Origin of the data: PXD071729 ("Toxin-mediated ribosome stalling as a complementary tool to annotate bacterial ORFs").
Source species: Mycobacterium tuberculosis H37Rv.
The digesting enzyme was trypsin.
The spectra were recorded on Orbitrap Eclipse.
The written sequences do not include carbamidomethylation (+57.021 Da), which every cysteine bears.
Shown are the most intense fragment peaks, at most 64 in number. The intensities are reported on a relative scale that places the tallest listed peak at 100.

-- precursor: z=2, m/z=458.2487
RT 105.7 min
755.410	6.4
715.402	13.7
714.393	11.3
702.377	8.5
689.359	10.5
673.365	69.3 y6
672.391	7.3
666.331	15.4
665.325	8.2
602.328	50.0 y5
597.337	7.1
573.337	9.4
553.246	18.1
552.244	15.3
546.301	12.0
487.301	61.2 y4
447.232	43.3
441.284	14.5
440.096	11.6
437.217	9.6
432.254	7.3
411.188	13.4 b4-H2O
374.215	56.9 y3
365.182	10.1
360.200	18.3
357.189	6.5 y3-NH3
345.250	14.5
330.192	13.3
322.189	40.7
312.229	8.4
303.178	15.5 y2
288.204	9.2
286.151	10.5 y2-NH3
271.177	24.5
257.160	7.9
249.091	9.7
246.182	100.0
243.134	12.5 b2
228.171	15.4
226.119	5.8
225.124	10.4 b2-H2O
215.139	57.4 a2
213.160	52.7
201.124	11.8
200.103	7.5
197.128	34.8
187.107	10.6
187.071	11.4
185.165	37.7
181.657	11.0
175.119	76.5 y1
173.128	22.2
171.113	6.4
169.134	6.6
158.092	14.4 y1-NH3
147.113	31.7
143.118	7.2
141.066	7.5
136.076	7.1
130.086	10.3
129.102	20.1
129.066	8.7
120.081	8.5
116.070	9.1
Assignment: ELADIAQR
Confidence: high, 99%
Modified residues: none | Formula: C38H66N12O14 | Calculated mass: 914.4821 Da | Precursor mass error: +0.8 ppm | Intensity explained: 35% | Cleavages seen: 6 of 7 | Taxon: Mycobacterium tuberculosis | Order not shown by the fragments: E1-L2